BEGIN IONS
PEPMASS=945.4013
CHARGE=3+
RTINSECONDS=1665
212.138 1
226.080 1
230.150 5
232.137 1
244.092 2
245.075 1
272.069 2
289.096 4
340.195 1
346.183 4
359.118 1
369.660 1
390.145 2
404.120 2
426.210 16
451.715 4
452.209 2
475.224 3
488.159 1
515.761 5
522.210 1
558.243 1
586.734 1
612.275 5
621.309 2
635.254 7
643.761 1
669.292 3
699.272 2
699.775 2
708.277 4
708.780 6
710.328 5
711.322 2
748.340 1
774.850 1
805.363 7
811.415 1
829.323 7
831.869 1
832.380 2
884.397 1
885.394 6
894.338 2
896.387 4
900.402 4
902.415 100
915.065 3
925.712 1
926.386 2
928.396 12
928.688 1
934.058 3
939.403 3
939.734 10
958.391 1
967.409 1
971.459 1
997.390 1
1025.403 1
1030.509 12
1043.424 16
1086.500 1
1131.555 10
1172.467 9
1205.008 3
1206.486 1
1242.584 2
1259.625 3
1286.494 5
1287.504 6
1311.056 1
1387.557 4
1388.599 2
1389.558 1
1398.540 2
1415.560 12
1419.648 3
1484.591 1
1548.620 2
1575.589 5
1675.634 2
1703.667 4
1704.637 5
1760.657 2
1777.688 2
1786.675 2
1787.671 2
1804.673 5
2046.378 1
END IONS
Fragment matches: y2 232.14, y3 346.18, y4 475.22, y5 635.25, y6 748.34, y7 805.36, y8 902.42, y8²⁺ 451.72, y9 1030.51, y9²⁺ 515.76, y10 1131.56, y11 1259.63, y12 1419.65, y12²⁺ 710.33, y13²⁺ 774.85, y14²⁺ 831.87, y15²⁺ 896.39, y21²⁺ 1205.01, y23²⁺ 1311.06, b3 426.21, b5 612.28, b6 669.29, b7 829.32, b8 928.40, b9 1043.42, b9²⁺ 522.21, b10 1172.47, b10²⁺ 586.73, b11 1286.49, b11²⁺ 643.76, b12 1415.56, b12²⁺ 708.28, b13 1575.59, b14 1703.67, b15 1804.67, y8-H2O 884.40, y8-NH3 885.39, y11-NH3 1242.58, y11-H2O²⁺ 621.31, b9-H2O 1025.40, b12-NH3 1398.54, b12-H2O²⁺ 699.27, b12-NH3²⁺ 699.78, b15-H2O 1786.68, b15-NH3 1787.67, b15-NH3²⁺ 894.34, b16-NH3²⁺ 958.39, a8 900.40, a12 1387.56, a14 1675.63, precursor-H2O³⁺ 939.40, precursor-NH3³⁺ 939.73, internal TK-H2O 212.14, internal EN-H2O 226.08, internal TK 230.15, internal EN 244.09, internal DE 245.08, internal C(+57.02)Q 289.10, internal DEN 359.12, internal C(+57.02)QT 390.15, internal DENE 488.16, b12²⁺ M+1 708.78, b11 M+1 1287.50
Sequence: (+57.02)-RPDGEGC(+57.02)VDENEC(+57.02)QTKPGIC(+57.02)ENGR
Match confidence: 60%
Close rivals: RPD(+57.02)GEGC(+57.02)VDENEC(+57.02)QTKPGIC(+57.02)ENGR (5%)
Localization is not certain.

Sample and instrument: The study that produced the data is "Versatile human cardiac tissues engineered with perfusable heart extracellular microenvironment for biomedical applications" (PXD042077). The sample originates from Sus scrofa domesticus. Sample details: material: decellularized heart extracellular matrix hydrogel. The digestion used trypsin. The instrument was Q Exactive HF, and the fragmentation method was HCD.